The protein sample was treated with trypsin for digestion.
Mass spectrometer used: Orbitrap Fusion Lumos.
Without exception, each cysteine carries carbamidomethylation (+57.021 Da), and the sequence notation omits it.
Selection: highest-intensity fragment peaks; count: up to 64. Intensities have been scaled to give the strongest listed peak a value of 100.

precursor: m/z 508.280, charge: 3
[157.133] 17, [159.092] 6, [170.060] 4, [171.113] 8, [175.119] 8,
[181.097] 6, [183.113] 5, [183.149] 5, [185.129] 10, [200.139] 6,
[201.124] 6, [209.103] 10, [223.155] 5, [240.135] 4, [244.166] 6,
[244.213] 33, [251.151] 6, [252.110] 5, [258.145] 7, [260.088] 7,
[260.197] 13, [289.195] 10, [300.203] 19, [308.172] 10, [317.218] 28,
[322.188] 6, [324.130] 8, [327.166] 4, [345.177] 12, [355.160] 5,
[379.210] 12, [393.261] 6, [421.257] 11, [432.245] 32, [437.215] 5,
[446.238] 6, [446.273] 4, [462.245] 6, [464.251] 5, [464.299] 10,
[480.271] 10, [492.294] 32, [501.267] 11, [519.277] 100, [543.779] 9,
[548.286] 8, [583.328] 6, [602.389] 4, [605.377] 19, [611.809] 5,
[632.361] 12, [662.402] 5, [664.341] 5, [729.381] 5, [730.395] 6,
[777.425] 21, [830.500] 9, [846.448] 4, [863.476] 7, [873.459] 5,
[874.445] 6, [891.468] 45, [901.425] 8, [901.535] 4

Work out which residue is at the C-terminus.
K = lysine.

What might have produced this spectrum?
LGIHAIGDNISN[Deamidated]GLK
Match confidence: almost certain, 99%
Lower-ranked matches: -

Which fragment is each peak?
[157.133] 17 [int. AI-28], [159.092] 6 [unknown], [170.060] 4 [unknown], [171.113] 8 [b2], [175.119] 8 [unknown],
[181.097] 6 [unknown], [183.113] 5 [int. IS-18], [183.149] 5 [unknown], [185.129] 10 [int. AI], [200.139] 6 [unknown],
[201.124] 6 [int. IS], [209.103] 10 [int. HA], [223.155] 5 [int. IH-28], [240.135] 4 [unknown], [244.166] 6 [unknown],
[244.213] 33 [unknown], [251.151] 6 [int. IH], [252.110] 5 [unknown], [258.145] 7 [unknown], [260.088] 7 [int. SN[Deamidated]G],
[260.197] 13 [y2], [289.195] 10 [unknown], [300.203] 19 [unknown], [308.172] 10 [y6-17^2], [317.218] 28 [y3],
[322.188] 6 [int. IHA], [324.130] 8 [unknown], [327.166] 4 [unknown], [345.177] 12 [unknown], [355.160] 5 [unknown],
[379.210] 12 [int. GIHA], [393.261] 6 [a4], [421.257] 11 [b4], [432.245] 32 [y4], [437.215] 5 [unknown],
[446.238] 6 [b9^2], [446.273] 4 [unknown], [462.245] 6 [unknown], [464.251] 5 [unknown], [464.299] 10 [a5],
[480.271] 10 [unknown], [492.294] 32 [b5], [501.267] 11 [y5-18], [519.277] 100 [y5], [543.779] 9 [unknown],
[548.286] 8 [unknown], [583.328] 6 [unknown], [602.389] 4 [unknown], [605.377] 19 [b6], [611.809] 5 [y12-17^2],
[632.361] 12 [y6], [662.402] 5 [b7], [664.341] 5 [unknown], [729.381] 5 [y7-17], [730.395] 6 [unknown],
[777.425] 21 [b8], [830.500] 9 [unknown], [846.448] 4 [unknown], [863.476] 7 [a9], [873.459] 5 [b9-18],
[874.445] 6 [b9-17], [891.468] 45 [b9], [901.425] 8 [y9-17], [901.535] 4 [unknown]

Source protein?
Uncharacterized protein (EHI_188720, C4M2T9), residues 181 to 195; it is shared, with other genes numbering 1.

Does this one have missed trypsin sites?
None were missed.

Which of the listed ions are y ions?
y2, y3, y4, y5 and y6.